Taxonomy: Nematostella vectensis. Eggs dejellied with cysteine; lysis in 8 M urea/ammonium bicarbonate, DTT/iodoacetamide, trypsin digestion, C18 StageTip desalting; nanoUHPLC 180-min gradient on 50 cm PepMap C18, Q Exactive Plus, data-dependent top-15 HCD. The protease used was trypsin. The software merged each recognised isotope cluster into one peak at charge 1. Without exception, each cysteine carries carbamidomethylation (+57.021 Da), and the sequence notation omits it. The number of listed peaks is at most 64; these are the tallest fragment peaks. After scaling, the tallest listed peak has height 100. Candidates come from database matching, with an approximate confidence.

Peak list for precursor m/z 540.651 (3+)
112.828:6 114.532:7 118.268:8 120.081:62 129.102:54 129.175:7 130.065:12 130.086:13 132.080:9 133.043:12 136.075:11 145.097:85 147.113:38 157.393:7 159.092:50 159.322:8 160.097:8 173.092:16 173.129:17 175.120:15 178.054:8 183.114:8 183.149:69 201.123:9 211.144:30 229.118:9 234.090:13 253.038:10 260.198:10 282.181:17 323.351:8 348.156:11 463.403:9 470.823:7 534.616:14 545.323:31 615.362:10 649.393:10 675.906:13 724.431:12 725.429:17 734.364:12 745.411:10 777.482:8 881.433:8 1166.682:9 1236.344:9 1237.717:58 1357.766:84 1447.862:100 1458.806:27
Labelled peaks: 147.113: y1 +K, 260.198: y2 +I, 649.393: y5 +LEF, 777.482: y6 +K, 1166.682: y9 +EFL, 1237.717: y10 +A, 675.906: y11++ +I, 1447.862: y12 +P, 724.431: y12++, 173.092: b2 +TA, 129.102: y1-H2O, 130.086: y1-NH3, 145.097: a2, 282.181: internal-API, 348.156: internal-AEF, 120.081: F immonium
Plausible peptides:
#1 TAPIAEFLKLEFIK - 99%
Formula: C79H126N16O20
Theoretical neutral mass: 1618.9334 Da
Backbone bonds with an ion: 8 of 13
Organism: Nematostella vectensis
Residues the ladder does not order: T1-A2, E6-L8, L10-F12